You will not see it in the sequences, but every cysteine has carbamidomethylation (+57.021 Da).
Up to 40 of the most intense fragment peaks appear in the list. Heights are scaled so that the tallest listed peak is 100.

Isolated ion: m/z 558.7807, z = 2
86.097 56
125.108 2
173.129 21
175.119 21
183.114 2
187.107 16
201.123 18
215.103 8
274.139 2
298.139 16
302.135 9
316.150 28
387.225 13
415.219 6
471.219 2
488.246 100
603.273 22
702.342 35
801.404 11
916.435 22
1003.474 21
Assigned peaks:
| m/z | ion |
|---|---|
| 175.12 | y1 |
| 488.25 | y4 |
| 603.27 | y5 |
| 702.34 | y6 |
| 801.40 | y7 |
| 916.44 | y8 |
| 1003.47 | y9 |
| 201.12 | b2 |
| 316.15 | b3 |
| 415.22 | b4 |
| 471.22 | y4-NH3 |
| 183.11 | b2-H2O |
| 298.14 | b3-H2O |
| 173.13 | a2 |
| 387.23 | a4 |
| 187.11 | DV-CO internal |
| 215.10 | DV internal |
| 302.14 | SDV internal |
| 86.10 | Imm-L/I |
Rank 1: LSDVVDPTDR, 99%
Precursor error: +0.9 ppm
Explained intensity: 99%
Cleavages seen: 7 of 9
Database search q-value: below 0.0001
Precursor neutral mass: 1115.547 Da
Order not fixed by the main ion series: P7-D9

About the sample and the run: The material is from Microbacterium sp. Sample conditions: strain: Viu2A. The digestion used trypsin. Spectra from Q Exactive HF.